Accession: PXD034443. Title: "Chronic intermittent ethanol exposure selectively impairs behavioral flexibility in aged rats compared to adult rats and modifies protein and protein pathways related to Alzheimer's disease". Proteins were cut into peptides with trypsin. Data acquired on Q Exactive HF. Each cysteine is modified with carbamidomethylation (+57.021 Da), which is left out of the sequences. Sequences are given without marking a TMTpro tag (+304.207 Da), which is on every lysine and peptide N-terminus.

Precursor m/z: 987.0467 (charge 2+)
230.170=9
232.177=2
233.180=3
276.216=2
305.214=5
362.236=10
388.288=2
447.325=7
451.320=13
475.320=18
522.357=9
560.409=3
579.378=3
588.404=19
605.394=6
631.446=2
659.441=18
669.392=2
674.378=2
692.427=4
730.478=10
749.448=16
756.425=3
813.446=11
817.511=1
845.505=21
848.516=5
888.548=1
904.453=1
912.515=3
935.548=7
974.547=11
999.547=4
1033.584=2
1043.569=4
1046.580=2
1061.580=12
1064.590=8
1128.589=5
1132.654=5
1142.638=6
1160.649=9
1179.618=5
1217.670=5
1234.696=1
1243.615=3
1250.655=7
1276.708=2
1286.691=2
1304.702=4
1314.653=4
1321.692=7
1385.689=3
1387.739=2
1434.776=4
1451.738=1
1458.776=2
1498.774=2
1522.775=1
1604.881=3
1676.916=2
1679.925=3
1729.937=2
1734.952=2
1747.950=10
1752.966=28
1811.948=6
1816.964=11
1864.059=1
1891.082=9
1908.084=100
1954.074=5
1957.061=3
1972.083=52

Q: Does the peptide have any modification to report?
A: Reportable modification: yes; oxidation on M12.

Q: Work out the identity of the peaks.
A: y1 451.320; y2 522.357; y3 669.392; y4 756.425; y5 813.446; y6 912.515; y7 999.547; y8 1128.589; y9 1243.615; y10 1314.653; y11 1385.689; y12 1498.774; b1 362.236; b2 475.320; b3 588.404; b4 659.441; b5 730.478; b6 845.505; b7 974.547; b8 1061.580; b9 1160.649; b10 1217.670; b11 1304.702; b12 1451.738; b13 1522.775; y3-CH4SO 605.394; y4-CH4SO 692.427; y5-CH4SO 749.448; y6-CH4SO 848.516; y7-CH4SO 935.548; y8-CH4SO 1064.590; y9-CH4SO 1179.618; y10-CH4SO 1250.655; y11-CH4SO 1321.692; y12-CH4SO 1434.776; b8-H2O 1043.569; b9-H2O 1142.638; b11-H2O 1286.691; b12-CH4SO 1387.739; b13-CH4SO 1458.776; a2 447.325; a3 560.409; a4 631.446; a6 817.511; a8 1033.584; a9 1132.654; a11 1276.708; cleaved tag 305.214

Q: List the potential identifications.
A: GILAADESVGSM[Oxidation]AK 0.99

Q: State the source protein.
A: Fructose-bisphosphate aldolase C (Aldoc, P09117), residues 29 to 42.

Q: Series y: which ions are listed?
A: y1, y2, y3, y4, y5, y6, y7, y8, y9, y10, y11 and y12.